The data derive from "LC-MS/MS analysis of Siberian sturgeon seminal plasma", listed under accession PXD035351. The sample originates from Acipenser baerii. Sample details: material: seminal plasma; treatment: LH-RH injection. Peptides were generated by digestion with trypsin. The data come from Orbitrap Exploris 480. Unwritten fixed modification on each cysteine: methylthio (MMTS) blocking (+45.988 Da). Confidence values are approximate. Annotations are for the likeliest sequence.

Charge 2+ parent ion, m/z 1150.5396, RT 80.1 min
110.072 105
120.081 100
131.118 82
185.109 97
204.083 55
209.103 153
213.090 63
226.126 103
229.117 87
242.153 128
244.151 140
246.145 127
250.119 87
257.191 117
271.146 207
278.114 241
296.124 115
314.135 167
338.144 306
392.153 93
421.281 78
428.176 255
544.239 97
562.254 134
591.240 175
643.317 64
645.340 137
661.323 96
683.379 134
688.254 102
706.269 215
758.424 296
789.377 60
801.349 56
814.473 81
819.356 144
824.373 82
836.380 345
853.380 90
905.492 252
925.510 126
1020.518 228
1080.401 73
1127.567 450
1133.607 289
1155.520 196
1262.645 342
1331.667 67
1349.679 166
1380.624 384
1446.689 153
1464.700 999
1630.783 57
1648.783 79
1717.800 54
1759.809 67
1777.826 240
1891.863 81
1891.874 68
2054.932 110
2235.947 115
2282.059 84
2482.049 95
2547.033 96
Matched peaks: y2 246.145; y7 836.380; b2 209.103; b3 338.144; b6 645.340; b7 758.424; b8 905.492; b9 1020.518; b10 1133.607; b11 1262.645; b12 1349.679; b13 1464.700; b15 1648.783; b16 1777.826; b17 1891.874; b18 2054.932; y2-NH3 229.117; y7-NH3 819.356; b12-H2O 1331.667; b13-H2O 1446.689; b15-H2O 1630.783; b16-H2O 1759.809; int(NY-CO) 250.119; int(NY) 278.114; int(PSE-H2O) 296.124; int(PSE) 314.135; int(PPLL) 421.281; int(PSEN) 428.176; int(PSENY) 591.240; int(PPLLFD) 683.379; H immonium 110.072; F immonium 120.081
Ranking:
* AHEPPLLFDLESDPSENYNL (99%)
Mods: none | Intensity explained: 61% | Bond coverage: 14 of 19 | From protein: Arylsulfatase A (EOD39_11381, A0A444UP46) | Observed mass: 2299.065 Da | Cleavage: one end was not made by the enzyme